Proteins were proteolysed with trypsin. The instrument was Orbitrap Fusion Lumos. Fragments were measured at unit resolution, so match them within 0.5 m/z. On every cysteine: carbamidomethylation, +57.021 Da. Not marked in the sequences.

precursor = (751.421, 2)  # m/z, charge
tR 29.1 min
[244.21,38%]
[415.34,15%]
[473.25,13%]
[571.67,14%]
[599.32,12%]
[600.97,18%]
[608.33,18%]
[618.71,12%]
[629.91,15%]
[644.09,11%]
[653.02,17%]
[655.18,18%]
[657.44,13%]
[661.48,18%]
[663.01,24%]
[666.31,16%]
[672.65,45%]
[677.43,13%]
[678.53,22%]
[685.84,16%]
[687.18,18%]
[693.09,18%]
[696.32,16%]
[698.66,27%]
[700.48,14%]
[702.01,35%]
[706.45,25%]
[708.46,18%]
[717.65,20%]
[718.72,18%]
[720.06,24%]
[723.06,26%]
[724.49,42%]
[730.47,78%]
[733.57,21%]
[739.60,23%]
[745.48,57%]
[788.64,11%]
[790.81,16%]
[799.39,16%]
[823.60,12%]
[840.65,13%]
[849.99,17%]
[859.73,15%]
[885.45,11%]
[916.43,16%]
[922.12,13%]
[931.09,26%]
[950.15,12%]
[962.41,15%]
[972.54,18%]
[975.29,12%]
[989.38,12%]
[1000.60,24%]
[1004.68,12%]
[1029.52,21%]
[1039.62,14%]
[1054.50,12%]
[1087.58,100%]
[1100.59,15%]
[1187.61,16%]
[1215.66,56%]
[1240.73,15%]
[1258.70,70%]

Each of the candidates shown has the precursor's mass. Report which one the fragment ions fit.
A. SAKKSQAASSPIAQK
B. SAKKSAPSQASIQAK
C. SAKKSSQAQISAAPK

C
b and y ions with a match: 11 for A, 9 for B and 16 for C.

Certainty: near certain, 99%
Assigned peaks:
244.21  y2
473.25  y5
1000.60  y10
1087.58  y11
1215.66  y12
608.33  y12 2+
672.65  y13 2+
415.34  b4
916.43  b9
1029.52  b10
1187.61  b12
1258.70  b13
1240.73  b13-H2O